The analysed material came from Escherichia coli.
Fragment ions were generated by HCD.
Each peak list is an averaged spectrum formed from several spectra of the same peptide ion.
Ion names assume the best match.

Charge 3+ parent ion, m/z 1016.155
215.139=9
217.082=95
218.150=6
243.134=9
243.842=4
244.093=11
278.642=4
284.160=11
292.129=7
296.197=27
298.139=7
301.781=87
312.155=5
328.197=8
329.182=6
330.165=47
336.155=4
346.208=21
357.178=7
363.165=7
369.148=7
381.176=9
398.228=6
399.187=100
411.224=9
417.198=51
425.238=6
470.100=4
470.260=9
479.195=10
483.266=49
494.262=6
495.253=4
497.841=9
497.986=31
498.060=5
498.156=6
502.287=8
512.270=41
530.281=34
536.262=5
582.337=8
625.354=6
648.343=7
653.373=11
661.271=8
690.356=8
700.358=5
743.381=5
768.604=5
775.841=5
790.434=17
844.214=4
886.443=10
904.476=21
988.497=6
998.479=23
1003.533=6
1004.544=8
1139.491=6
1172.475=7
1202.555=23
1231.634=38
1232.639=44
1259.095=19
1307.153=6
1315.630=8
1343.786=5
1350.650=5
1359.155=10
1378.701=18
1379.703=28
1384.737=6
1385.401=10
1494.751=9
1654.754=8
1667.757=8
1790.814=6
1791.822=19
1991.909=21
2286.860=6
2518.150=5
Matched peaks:
- int EL-CO, 215.139
- b(2)+, 217.082
- y(2)+, 218.150
- int EL, 243.134
- int NE, 244.093
- b(3)-H2O+, 312.155
- y(3)-H2O+, 328.197
- y(3)-NH3+, 329.182
- b(3)+, 330.165
- y(3)+, 346.208
- int LNE, 357.178
- b(4)-H2O+, 399.187
- b(4)+, 417.198
- int LLNE, 470.260
- y(4)+, 483.266
- y(9)-NH3++, 494.262
- a(5)+, 502.287
- b(5)-H2O+, 512.270
- b(5)+, 530.281
- y(5)+, 582.337
- b(6)-H2O+, 625.354
- y(6)+, 653.373
- y(12)++, 690.356
- y(7)+, 790.434
- b(8)+, 886.443
- y(9)+, 1004.544
- y(20)++, 1202.555
- y(11)+, 1232.639
- y(21)++, 1259.095
- y(22)-NH3++, 1307.153
- y(22)++, 1315.630
- y(23)-NH3++, 1350.650
- y(23)++, 1359.155
- y(12)+, 1379.703
- y(13)+, 1494.751
- y(14)+, 1654.754
- b(14)+, 1667.757
- y(15)+, 1791.822
Sequence: TDLSLLNELQQHC[+57.0215]DFPMVN[+0.9840]HAVHQAK, 0.85 / TDLSLLN[+0.9840]ELQQHC[+57.0215]DFPMVNHAVHQAK, 0.15
Share of listed intensity explained: 61%
Protein: Glycogen phosphorylase (glgP, P0AC86)
Residues the ladder does not order: T1-D2, N7-E8, L9-Q11, P16-M17, V18-N19, A25-K26